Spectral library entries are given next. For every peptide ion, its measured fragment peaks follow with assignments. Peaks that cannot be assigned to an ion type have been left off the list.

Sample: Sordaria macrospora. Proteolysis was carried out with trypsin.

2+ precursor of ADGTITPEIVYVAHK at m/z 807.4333
(129.102,1) = y(1)-H2O
(147.113,1) = y(1)
(159.076,2) = a(2)
(187.071,4) = b(2)
(187.144,3) = internal TI-CO
(197.129,2) = internal TI-H2O
(209.103,3) = internal AH
(215.139,5) = internal TI
(227.102,4) = internal PE
(244.092,3) = b(3)
(256.093,5) = internal DGT-H2O
(266.161,3) = y(2)-H2O
(274.104,3) = internal DGT
(284.171,6) = y(2)
(317.146,3) = a(4)
(327.130,21) = b(4)-H2O
(340.186,5) = internal PEI
(345.140,13) = b(4)
(355.208,11) = y(3)
(373.210,1) = internal GTIT
(430.229,5) = a(5)
(439.254,3) = internal PEIV
(440.214,8) = b(5)-H2O
(454.278,6) = y(4)
(458.224,2) = b(5)
(541.262,7) = b(6)-H2O
(559.274,5) = b(6)
(578.826,1) = y(10) 2+
(602.316,5) = internal PEIVY
(617.342,10) = y(5)
(701.388,5) = internal PEIVYV
(716.409,7) = y(6)
(829.493,6) = y(7)
(958.537,5) = y(8)
(1037.585,6) = y(9)-H2O
(1055.583,100) = y(9)
(1138.620,4) = y(10)-H2O
(1156.636,48) = y(10)
(1269.722,11) = y(11)
Probability correct: 99%

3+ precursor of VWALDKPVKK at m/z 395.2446
(84.081,45) = K-NH3 immonium
(86.097,28) = L/I immonium
(101.108,2) = K immonium
(129.102,100) = y(1)-H2O
(130.086,24) = y(1)-NH3
(147.113,42) = y(1)
(236.169,3) = y(4) 2+
(257.197,4) = y(2)-H2O
(258.160,45) = a(2)
(275.209,16) = y(2)
(286.154,30) = b(2)
(300.155,8) = internal ALD
(300.216,3) = y(5) 2+
(325.224,29) = internal KPV
(357.196,3) = b(3)
(357.726,5) = y(6) 2+
(405.260,3) = y(7)-H2O 2+
(414.270,12) = y(7) 2+
(440.247,4) = internal DKPV
(440.784,8) = y(8)-H2O 2+
(449.788,32) = y(8) 2+
(453.318,13) = y(4)-H2O
(471.329,55) = y(4)
(486.237,3) = internal WALD
(533.829,3) = y(9)-H2O 2+
(534.314,12) = y(9)-NH3 2+
(542.827,26) = y(9) 2+
(599.423,34) = y(5)
(696.435,5) = y(6)-H2O
(714.449,50) = y(6)
(827.532,39) = y(7)
(898.565,27) = y(8)
Probability correct: 99%

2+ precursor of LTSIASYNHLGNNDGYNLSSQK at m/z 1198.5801
(173.126,5) = internal SI-CO
(197.129,6) = b(2)-H2O
(201.124,4) = internal SI
(215.138,4) = b(2)
(216.098,6) = internal SQ
(257.161,10) = y(2)-H2O
(258.145,16) = y(2)-NH3
(272.160,5) = internal SIA
(275.171,14) = y(2)
(284.160,36) = b(3)-H2O
(302.171,10) = b(3)
(362.203,41) = y(3)
(373.208,7) = internal TSIA
(397.246,8) = b(4)-H2O
(431.226,5) = y(4)-H2O
(449.235,72) = y(4)
(468.282,4) = b(5)-H2O
(486.297,4) = b(5)
(562.321,23) = y(5)
(676.363,32) = y(6)
(839.425,8) = y(7)
(896.449,69) = y(8)
(955.930,4) = y(17) 2+
(959.493,18) = a(9)
(969.472,6) = b(9)-H2O
(987.485,39) = b(9)
(1011.473,15) = y(9)
(1072.577,13) = a(10)
(1082.554,4) = b(10)-H2O
(1083.535,15) = b(10)-NH3
(1091.509,3) = y(20) 2+
(1100.571,45) = b(10)
(1125.517,11) = y(10)
(1157.592,15) = b(11)
(1239.565,19) = y(11)
(1271.634,12) = b(12)
(1279.558,18) = y(12)-NH3
(1296.580,100) = y(12)
(1385.662,5) = b(13)
(1392.633,5) = y(13)-NH3
(1409.666,51) = y(13)
(1483.669,7) = b(14)-NH3
(1500.715,24) = b(14)
(1501.708,40) = b(14) 13C
(1546.718,28) = y(14)
(1643.751,4) = y(15)-NH3
(1644.741,8) = y(15)-NH3 13C
(1660.751,16) = y(15)
(1720.791,8) = b(16)
(1834.830,22) = b(17)
(1893.831,24) = y(17)-NH3
(1910.863,34) = y(17)
(1919.912,4) = a(18)
(1929.915,5) = b(18)-H2O
(1930.892,5) = b(18)-NH3
(1947.902,37) = b(18)
(1964.875,4) = y(18)-NH3
(1981.894,21) = y(18)
(2016.926,5) = b(19)-H2O
(2034.959,10) = b(19)
(2103.992,4) = b(20)-H2O
(2121.964,8) = b(20)
Probability correct: 99%

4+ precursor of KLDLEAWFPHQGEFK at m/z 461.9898
(130.086,5) = y(1)-NH3
(147.113,8) = y(1)
(159.091,39) = W immonium
(201.123,2) = internal LD-CO
(207.123,2) = internal PH-CO
(214.191,3) = a(2)
(224.176,2) = b(2)-H2O
(225.159,1) = b(2)-NH3
(229.118,3) = internal LD
(235.119,15) = internal PH
(242.185,1) = b(2)
(245.127,2) = internal FP
(258.123,19) = internal AW
(266.123,4) = internal HQ
(276.170,2) = y(2)-H2O
(294.181,20) = y(2)
(306.159,13) = internal WF-CO
(315.129,3) = internal QGE
(334.154,3) = internal WF
(339.203,6) = b(3)-H2O
(340.187,2) = b(3)-NH3
(357.213,13) = b(3)
(358.160,3) = internal DLE
(363.179,4) = internal PHQ
(373.184,27) = y(6) 2+
(382.188,1) = internal FPH
(429.196,1) = internal DLEA
(442.303,9) = a(4)
(452.189,7) = internal HQGE
(452.285,3) = b(4)-H2O
(453.273,1) = b(4)-NH3
(470.298,27) = b(4)
(480.245,6) = y(4)
(486.244,2) = y(8)-H2O 2+
(495.245,10) = y(8) 2+
(549.242,9) = internal PHQGE
(571.342,3) = a(5)
(579.768,1) = y(9)-NH3 2+
(581.332,2) = b(5)-H2O
(590.291,4) = y(5)-H2O
(591.278,10) = y(5)-NH3
(599.341,15) = b(5)
(608.303,15) = y(5)
(642.378,3) = a(6)
(652.365,3) = b(6)-H2O
(670.377,9) = b(6)
(696.310,7) = internal PHQGEF
(727.345,1) = y(6)-H2O
(745.363,21) = y(6)
(824.404,5) = y(7)-H2O
(825.383,1) = y(7)-NH3
(842.415,100) = y(7)
(856.453,4) = b(7)
(989.477,7) = y(8)
(1175.554,4) = y(9)
Probability correct: 99%

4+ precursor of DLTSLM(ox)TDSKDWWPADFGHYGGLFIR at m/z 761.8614
(229.118,9) = b(2)
(284.124,7) = internal PAD
(312.155,2) = b(3)-H2O
(330.165,6) = b(3)
(399.187,5) = b(4)-H2O
(431.190,2) = internal PADF
(435.268,1) = y(3)
(510.274,2) = y(9) 2+
(605.372,1) = y(5)
(625.271,5) = internal PADFGH
(641.315,5) = y(11) 2+
(662.398,17) = y(6)
(818.389,7) = y(14) 2+
(825.463,31) = y(7)
(962.515,18) = y(8)
(1019.539,16) = y(9)
(1166.595,27) = y(10)
(1184.552,2) = y(20) 2+
(1223.531,6) = b(11)
(1249.550,2) = y(21)-NH3 2+
(1281.618,4) = y(11)
(1352.669,9) = y(12)
(1409.606,2) = b(12)
(1449.725,100) = y(13)
Probability correct: 99%

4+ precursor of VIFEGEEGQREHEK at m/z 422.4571
(120.081,100) = F immonium
(129.102,41) = y(1)-H2O
(130.086,12) = y(1)-NH3
(147.113,17) = y(1)
(159.076,3) = internal EG-CO
(169.061,4) = internal EG-H2O
(185.165,50) = a(2)
(187.071,9) = internal EG
(213.160,16) = b(2)
(249.124,33) = internal FE-CO
(258.145,10) = y(2)-H2O
(267.111,3) = internal EH
(276.156,11) = y(2)
(277.118,12) = internal FE
(413.212,4) = y(3)
(497.739,4) = y(8)-H2O 2+
(573.288,3) = b(10) 2+
(590.772,4) = y(10)-H2O 2+
(599.776,15) = y(10) 2+
(655.288,4) = y(11)-H2O 2+
(655.793,12) = y(11)-NH3 2+
(883.437,8) = y(7)
(1012.476,12) = y(8)
(1327.585,19) = y(11)
Probability correct: 99%